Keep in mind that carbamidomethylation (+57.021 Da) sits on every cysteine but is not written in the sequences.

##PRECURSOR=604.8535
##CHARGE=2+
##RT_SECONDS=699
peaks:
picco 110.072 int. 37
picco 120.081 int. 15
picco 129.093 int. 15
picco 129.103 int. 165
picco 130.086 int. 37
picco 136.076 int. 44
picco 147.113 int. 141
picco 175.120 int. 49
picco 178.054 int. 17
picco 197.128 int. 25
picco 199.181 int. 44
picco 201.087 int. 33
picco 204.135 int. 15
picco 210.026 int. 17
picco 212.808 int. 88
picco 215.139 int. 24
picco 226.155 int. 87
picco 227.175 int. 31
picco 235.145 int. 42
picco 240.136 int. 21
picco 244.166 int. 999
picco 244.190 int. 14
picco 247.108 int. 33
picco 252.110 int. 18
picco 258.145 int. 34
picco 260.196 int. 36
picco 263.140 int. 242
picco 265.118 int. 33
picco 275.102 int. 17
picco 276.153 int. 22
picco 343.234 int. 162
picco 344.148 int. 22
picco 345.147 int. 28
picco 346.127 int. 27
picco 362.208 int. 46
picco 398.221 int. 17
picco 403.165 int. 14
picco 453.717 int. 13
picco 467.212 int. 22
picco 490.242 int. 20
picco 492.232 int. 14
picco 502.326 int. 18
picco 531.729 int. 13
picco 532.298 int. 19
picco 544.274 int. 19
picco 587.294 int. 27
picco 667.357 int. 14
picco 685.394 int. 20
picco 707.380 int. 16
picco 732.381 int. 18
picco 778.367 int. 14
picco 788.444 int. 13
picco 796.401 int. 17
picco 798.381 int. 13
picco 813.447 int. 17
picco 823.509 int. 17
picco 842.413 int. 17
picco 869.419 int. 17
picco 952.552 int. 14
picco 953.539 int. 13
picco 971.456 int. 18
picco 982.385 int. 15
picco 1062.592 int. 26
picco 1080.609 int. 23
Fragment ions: {"147.113": "y1 +K", "276.153": "y2 +E", "502.326": "y4 +LL", "823.509": "y7 +AHI", "952.552": "y8 +E", "1080.609": "y9 +Q", "707.380": "b6", "1062.592": "b9 +LLE", "129.103": "y1-H2O", "130.086": "y1-NH3", "258.145": "y2-H2O", "532.298": "y9-NH3(2+)", "240.136": "b2-NH3", "110.072": "Imm-H"}
Ranking:
  KQEAHILLEK [90%]
Precursor error: -0.0 ppm
Bond coverage: 6 of 9
Protein: cGMP-dependent protein kinase 1 isoform X1 (prkg3, A0AC58I722)
Position in protein: 471-480
Species: Danio rerio
Neutral mass: 1207.692 Da
Order taken from the database: A4-I6

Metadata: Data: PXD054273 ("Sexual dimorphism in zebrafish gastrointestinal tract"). The sample comes from Danio rerio. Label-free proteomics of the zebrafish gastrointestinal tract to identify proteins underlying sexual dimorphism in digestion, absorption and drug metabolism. Digestion of the proteins employed trypsin. Instrument used: Q Exactive HF. Fragmentation used: HCD.